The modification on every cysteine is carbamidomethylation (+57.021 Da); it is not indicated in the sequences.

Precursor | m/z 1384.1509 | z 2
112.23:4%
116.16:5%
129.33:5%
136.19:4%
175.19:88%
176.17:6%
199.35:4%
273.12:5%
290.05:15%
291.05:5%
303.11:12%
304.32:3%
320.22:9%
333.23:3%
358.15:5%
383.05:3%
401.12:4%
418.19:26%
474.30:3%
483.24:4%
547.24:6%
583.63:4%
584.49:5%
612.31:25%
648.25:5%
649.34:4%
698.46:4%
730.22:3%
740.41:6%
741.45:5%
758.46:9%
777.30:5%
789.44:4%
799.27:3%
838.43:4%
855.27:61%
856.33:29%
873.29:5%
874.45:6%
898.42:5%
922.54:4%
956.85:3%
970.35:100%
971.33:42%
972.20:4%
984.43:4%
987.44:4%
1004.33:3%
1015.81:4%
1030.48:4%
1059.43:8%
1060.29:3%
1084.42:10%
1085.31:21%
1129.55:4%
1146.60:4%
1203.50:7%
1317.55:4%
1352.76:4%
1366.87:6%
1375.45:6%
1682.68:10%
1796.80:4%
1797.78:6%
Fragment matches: 175.19 y1, 290.05 y2, 418.19 y3, 547.24 y4, 648.25 y5, 1059.43 y8, 1146.60 y9, 1203.50 y10, 1682.68 y15, 1796.80 y16, 320.22 b2, 483.24 b3, 612.31 b4, 740.41 b5, 855.27 b6, 970.35 b7, 1084.42 b8, 273.12 y2-NH3, 401.12 y3-NH3, 1129.55 y9-NH3, 303.11 b2-NH3, 838.43 b6-NH3, 856.33 b6 iso1, 971.33 b7 iso1, 1060.29 y8 iso1, 1797.78 y16 iso1
Likeliest peptide: YRYEQDDNPLGVIGSFTYTEKDR selected as M+1 (prob. 50%) / YRYEQ[+0.9840]DDNPLGVIGSFTYTEKDR (prob. 20%) / YRYEQDDN[+0.9840]PLGVIGSFTYTEKDR (prob. 15%)

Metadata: Species sampled: Salmonella phage SPN3US. Sample conditions: material: cells; medium: M9CA medium with glucose. Digestion protease: trypsin. Mass spectrometer: Orbitrap Fusion Lumos. MS2 resolution: low (0.5 m/z tolerance).